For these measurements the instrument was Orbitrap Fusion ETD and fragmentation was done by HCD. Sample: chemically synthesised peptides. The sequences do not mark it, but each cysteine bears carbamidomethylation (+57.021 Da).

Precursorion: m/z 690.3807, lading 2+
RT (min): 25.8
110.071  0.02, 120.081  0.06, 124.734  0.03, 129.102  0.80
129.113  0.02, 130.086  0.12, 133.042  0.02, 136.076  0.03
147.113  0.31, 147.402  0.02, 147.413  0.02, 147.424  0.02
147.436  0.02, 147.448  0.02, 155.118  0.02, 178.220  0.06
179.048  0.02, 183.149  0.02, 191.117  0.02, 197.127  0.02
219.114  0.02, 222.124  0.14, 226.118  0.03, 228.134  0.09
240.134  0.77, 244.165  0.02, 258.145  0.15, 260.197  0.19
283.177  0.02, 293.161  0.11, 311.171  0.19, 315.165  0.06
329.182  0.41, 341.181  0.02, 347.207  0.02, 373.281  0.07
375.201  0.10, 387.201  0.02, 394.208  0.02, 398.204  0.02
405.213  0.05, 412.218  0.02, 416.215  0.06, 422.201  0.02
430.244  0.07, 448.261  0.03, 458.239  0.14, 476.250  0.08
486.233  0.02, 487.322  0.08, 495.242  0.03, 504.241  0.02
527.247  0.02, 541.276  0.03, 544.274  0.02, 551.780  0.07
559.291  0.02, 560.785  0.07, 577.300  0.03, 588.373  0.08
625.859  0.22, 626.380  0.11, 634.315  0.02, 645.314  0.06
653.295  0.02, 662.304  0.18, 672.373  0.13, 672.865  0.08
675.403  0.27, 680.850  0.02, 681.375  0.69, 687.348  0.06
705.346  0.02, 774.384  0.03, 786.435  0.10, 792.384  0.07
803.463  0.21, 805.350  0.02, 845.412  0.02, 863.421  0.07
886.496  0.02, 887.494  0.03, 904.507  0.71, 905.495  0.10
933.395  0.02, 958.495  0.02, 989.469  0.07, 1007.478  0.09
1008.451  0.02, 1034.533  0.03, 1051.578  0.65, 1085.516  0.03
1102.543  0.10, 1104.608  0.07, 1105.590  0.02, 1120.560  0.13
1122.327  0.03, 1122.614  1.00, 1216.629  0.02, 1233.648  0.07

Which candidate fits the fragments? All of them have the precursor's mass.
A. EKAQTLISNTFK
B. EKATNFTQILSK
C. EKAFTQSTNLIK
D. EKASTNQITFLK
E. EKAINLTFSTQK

C, which is EKAFTQSTNLIK. b and y ions matched in the spectrum: 7 for A, 11 for B, 21 for C, 11 for D and 8 for E.

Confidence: confident, 99%
Ions assigned:
m/z 120.08: Imm-F
m/z 129.10: y1-H2O
m/z 130.09: y1-NH3
m/z 147.11: y1
m/z 191.12: AF-CO internal
m/z 219.11: AF internal
m/z 228.13: NL internal
m/z 240.13: b2-H2O
m/z 258.15: b2
m/z 260.20: y2
m/z 311.17: b3-H2O
m/z 329.18: b3
m/z 347.21: KAF internal
m/z 373.28: y3
m/z 416.22: STNL internal
m/z 448.26: a4
m/z 458.24: b4-H2O
m/z 476.25: b4
m/z 487.32: y4
m/z 495.24: b9-H2O²⁺
m/z 504.24: b9²⁺
m/z 551.78: b10-H2O²⁺
m/z 559.29: b5-H2O
m/z 560.79: b10²⁺
m/z 577.30: b5
m/z 588.37: y5
m/z 625.86: y11²⁺
m/z 675.40: y6
m/z 681.38: p-H2O²⁺
m/z 687.35: b6-H2O
m/z 774.38: b7-H2O
m/z 786.44: y7-NH3
m/z 792.38: b7
m/z 803.46: y7
m/z 886.50: y8-H2O
m/z 904.51: y8
m/z 905.50: y8 isotope
m/z 989.47: b9-H2O
m/z 1007.48: b9
m/z 1051.58: y9
m/z 1102.54: b10-H2O
m/z 1104.61: y10-H2O
m/z 1105.59: y10-NH3
m/z 1120.56: b10
m/z 1122.61: y10
m/z 1216.63: b11-NH3
m/z 1233.65: b11